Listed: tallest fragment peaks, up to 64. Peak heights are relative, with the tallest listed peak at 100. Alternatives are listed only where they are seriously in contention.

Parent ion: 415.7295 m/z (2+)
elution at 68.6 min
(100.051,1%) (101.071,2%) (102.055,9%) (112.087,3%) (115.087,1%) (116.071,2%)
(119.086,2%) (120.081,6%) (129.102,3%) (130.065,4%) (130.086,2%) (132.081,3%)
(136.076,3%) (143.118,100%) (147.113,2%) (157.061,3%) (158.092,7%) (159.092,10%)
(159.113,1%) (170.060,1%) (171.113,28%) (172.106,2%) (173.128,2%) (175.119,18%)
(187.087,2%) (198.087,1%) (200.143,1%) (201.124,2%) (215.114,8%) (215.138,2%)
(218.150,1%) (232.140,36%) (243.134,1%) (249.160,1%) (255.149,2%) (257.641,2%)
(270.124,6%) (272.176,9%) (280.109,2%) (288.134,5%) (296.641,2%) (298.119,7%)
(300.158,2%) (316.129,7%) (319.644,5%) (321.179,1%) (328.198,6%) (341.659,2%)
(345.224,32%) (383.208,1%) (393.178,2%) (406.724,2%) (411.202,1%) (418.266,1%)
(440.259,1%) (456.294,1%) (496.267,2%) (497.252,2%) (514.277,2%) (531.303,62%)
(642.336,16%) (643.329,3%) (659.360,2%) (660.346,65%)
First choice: GLEWIGR (prob. 95%)
Modified residues: none
Elemental formula: C38H59N11O10
Intensity explained: 82%
Cleavages seen: 5 of 6
Precursor neutral mass: 829.444 Da
Order not shown by the fragments: G1-L2
Fragment annotation: immonium E (102.055), immonium R-NH3 (112.087), a2 (143.118), y1-NH3 (158.092), immonium W (159.092), b2 (171.113), y1 (175.119), y2-NH3 (215.114), internal LE-CO (215.138), y2 (232.140), internal LE (243.134), y4-NH3++ (257.641), internal EW-CO (288.134), internal EW-H2O (298.119), b3 (300.158), internal EW (316.129), y3-NH3 (328.198), y3 (345.224), prec-H2O++ (406.724), y4-NH3 (514.277), y4 (531.303), y5-H2O (642.336), y5 (660.346)

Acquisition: The study's record names Mycobacterium tuberculosis and Homo sapiens. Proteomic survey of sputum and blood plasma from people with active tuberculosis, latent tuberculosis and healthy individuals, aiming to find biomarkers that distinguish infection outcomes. Sample conditions: extract: FASP tryptic digest. Proteins were subjected to digestion with trypsin. Fragment spectra were generated by HCD and measured on Q Exactive.